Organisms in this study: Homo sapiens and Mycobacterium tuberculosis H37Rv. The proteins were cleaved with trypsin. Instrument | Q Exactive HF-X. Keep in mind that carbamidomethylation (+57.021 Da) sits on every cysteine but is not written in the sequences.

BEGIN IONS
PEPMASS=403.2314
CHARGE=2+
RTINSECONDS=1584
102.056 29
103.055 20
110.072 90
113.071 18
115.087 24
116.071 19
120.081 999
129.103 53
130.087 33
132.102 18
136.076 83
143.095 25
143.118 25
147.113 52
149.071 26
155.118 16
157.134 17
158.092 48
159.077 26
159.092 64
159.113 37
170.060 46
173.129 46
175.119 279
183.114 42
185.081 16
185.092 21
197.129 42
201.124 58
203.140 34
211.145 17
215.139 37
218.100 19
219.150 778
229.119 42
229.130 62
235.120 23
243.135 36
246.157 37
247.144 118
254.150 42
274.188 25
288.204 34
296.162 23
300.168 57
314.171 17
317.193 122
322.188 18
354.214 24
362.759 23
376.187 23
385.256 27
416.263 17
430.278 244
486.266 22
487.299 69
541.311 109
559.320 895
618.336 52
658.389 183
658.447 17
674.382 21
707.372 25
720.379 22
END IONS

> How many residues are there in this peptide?
Its length is 7 residues.

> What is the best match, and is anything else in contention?
FVELAAR (confidence 99%)

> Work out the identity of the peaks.
ion	m/z
immonium E	102.056
immonium F	120.081
y1-NH3	158.092
y1	175.119
internal VE-CO	201.124
internal EL-CO	215.139
a2	219.150
internal VE	229.119
internal EL	243.135
y2	246.157
b2	247.144
internal ELA-H2O	296.162
y3-NH3	300.168
internal ELA	314.171
y3	317.193
b3	376.187
y4	430.278
y5-H2O	541.311
y5	559.320
y6	658.389

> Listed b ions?
b2 and b3.

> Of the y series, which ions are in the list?
y1, y2, y3, y4, y5 and y6.

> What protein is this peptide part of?
Transposase for insertion sequence element IS1557 (Rv1313c, P9WKH7, Mycobacterium tuberculosis), residues 368 to 374; number of other genes with the same peptide: 1.